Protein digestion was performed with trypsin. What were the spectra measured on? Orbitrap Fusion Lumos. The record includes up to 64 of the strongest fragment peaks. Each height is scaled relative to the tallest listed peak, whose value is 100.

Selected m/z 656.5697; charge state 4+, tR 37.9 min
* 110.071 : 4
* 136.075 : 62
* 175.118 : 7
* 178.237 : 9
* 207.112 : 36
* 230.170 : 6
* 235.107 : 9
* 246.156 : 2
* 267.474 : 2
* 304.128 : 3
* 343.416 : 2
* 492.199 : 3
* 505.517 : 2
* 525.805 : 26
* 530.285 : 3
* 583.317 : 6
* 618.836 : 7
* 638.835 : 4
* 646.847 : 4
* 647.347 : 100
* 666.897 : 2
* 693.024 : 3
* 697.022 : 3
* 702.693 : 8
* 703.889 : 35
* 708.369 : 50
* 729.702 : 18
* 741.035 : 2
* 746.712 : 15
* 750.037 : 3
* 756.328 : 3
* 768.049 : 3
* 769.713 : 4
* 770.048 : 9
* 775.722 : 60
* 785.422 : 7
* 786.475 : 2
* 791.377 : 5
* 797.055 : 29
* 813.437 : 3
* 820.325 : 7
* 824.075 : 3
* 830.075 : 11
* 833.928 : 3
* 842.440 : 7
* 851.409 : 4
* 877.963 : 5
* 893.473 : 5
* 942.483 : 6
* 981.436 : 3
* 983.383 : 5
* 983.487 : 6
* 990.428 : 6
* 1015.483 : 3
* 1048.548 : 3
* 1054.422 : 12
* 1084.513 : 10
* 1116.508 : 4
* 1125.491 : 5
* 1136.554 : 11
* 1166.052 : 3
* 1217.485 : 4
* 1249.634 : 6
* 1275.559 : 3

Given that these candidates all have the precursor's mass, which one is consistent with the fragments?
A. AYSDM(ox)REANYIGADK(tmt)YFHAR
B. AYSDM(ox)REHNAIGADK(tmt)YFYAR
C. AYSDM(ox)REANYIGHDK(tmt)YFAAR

A = AYSDM(ox)REANYIGADK(tmt)YFHAR. Matched fragment ions of the b and y series: 19 for A, 9 for B and 16 for C.

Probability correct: 99%
Marked peaks:
647.347: y9^2+
136.075: imm Y
207.112: a2
703.889: y10^2+
797.055: y18^3+
525.805: y6^2+
729.702: y16^3+
1054.422: b9
235.107: b2
618.836: y8^2+
842.440: y12^2+
175.118: y1
785.422: y11^2+
990.428: b9-CH4SO
230.170: intact tag
942.483: y14^2+
583.317: y7^2+
877.963: y13^2+
1217.485: b10
851.409: y19^3+
638.835: y9-NH3^2+
110.071: imm H
530.285: y4
768.049: y17^3+
304.128: b3-H2O
833.928: y12-NH3^2+
246.156: y2